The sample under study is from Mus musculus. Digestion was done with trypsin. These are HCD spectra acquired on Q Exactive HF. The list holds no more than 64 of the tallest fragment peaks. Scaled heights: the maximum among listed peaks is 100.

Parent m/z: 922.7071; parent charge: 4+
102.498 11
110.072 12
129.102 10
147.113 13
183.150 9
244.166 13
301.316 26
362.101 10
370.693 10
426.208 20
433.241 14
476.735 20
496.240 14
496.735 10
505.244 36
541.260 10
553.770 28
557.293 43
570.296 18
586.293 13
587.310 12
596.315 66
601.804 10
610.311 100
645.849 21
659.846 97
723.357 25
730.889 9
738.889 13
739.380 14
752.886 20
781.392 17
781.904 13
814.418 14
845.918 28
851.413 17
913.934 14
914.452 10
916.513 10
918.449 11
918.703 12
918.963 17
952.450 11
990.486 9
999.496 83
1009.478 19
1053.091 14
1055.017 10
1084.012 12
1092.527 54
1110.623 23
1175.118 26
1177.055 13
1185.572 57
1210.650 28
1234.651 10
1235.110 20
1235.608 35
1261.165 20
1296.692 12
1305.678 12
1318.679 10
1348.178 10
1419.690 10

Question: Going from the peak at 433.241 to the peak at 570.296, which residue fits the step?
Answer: Observed 137.055, residue mass 137.059, matched to histidine (H).

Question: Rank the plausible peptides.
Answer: SGARVDHQTGPIVWGEPGTN[Deamidated]GQHAFYQLIHQGTK 0.95

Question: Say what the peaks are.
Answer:
147.113: y1
433.241: y4
570.296: y5
1234.651: y10
1305.678: y11
814.418: y14^2+
999.496: y18^2+
1092.527: y20^2+
1185.572: y21^2+
1235.110: y22^2+
586.293: b6
723.357: b7
851.413: b8
426.208: b8^2+
952.450: b9
476.735: b9^2+
1009.478: b10
505.244: b10^2+
553.770: b11^2+
610.311: b12^2+
1318.679: b13
659.846: b13^2+
752.886: b14^2+
781.392: b15^2+
845.918: b16^2+
129.102: y1-18
990.486: y18-18^2+
1055.017: y19-18^2+
1084.012: y20-17^2+
1177.055: y21-17^2+
496.240: b10-18^2+
496.735: b10-17^2+
601.804: b12-17^2+
913.934: b18-18^2+
914.452: b18-17^2+
918.449: parent-17^4+
110.072: H immonium
918.703: parent-17^4+ isotope
1235.608: y22^2+ isotope

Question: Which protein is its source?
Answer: Glucose-6-phosphate isomerase (Gpi, P06745), residues 367 to 400.